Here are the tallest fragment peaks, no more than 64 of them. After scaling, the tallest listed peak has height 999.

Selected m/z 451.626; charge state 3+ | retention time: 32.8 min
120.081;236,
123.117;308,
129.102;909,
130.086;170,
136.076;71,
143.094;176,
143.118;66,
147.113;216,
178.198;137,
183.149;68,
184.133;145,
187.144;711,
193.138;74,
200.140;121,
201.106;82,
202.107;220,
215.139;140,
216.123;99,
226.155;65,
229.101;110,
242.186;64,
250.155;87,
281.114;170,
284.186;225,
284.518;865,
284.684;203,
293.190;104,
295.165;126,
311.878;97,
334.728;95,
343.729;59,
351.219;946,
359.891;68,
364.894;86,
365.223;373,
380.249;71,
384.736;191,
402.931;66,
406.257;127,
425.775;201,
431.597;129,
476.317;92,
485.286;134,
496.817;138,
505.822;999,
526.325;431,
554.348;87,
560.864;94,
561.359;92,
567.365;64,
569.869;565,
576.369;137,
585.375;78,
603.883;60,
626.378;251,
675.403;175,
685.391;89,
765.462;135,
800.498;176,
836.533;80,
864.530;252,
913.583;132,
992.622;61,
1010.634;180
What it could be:
* TLKPLGDRILVK, very strong
Modified residues: none
Chemical formula: C62H113N17O16
Intensity explained: 37%
Bond coverage: 6 of 11
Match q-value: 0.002
Fragment matches:
- y(1)-H2O, 129.102
- y(1)-NH3, 130.086
- y(1), 147.113
- a(2), 187.144
- b(2), 215.139
- y(10)+++, 380.249
- y(9)-H2O++, 496.817
- y(9)++, 505.822
- b(10)++, 554.348
- y(10)-H2O++, 560.864
- y(10)-NH3++, 561.359
- y(10)++, 569.869
- b(11)++, 603.883
- y(7), 800.498
- y(8), 913.583
- y(9)-H2O, 992.622
- y(9), 1010.634

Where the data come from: The analysed material came from Physcomitrium patens. Recorded for this sample: material: gametophore; extract: endogenous peptides. No digest: the peptides were measured without adding a protease. Setup: Q Exactive HF, HCD.